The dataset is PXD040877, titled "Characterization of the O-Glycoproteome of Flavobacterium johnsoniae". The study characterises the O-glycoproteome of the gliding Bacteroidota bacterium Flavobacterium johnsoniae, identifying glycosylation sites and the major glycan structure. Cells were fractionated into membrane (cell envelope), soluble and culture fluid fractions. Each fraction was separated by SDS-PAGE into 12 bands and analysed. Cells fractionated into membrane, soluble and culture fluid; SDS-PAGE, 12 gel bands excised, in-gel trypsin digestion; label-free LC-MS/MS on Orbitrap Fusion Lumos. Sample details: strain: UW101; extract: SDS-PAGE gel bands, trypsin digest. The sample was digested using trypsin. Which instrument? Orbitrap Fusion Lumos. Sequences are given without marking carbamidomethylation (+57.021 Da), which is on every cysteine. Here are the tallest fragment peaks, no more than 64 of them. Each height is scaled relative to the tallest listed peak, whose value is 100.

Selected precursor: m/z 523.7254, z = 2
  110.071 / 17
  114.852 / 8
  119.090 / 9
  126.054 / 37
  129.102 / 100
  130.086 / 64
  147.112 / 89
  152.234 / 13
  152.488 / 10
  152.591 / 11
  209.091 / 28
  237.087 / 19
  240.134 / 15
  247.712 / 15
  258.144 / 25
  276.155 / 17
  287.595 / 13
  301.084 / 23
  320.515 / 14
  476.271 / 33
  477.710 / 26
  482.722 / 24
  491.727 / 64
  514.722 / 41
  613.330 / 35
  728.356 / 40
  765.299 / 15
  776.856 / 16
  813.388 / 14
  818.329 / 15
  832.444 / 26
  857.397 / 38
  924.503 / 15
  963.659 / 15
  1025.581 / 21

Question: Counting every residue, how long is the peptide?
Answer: 8 residues in total.

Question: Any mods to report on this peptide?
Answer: Yes, acetylation on the N-terminus and oxidation on M1.

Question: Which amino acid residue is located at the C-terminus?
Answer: Lysine (K).

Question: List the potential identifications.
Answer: (ac)-M(ox)EDHSLEK (0.99)

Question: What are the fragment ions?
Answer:
m/z 147.112: y1 +K
m/z 276.155: y2 +E
m/z 476.271: y4 +SL
m/z 613.330: y5 +H
m/z 728.356: y6 +D
m/z 857.397: y7 +E
m/z 129.102: y1-H2O
m/z 130.086: y1-NH3
m/z 258.144: y2-H2O
m/z 301.084: b2-H2O
m/z 491.727: p-CH4SO++
m/z 514.722: p-H2O++
m/z 110.071: imm. H